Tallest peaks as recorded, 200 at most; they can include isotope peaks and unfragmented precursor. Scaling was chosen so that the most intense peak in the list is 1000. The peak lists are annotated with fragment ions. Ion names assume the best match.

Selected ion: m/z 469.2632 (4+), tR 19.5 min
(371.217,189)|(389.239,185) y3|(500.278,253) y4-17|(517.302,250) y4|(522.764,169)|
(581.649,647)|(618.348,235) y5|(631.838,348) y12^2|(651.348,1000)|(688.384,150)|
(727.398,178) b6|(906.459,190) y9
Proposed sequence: LQELKDKIGSGSTQEIK (90%)
Molecular formula: C80H140N22O29
Error: +4.3 ppm
Backbone bonds with an ion: 6 of 16
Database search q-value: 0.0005

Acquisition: This one is from Arabidopsis thaliana. Conditions of this sample: material: rosette leaf, StrepTactin affinity eluate. Digestion: trypsin. Spectrometer: Q Exactive.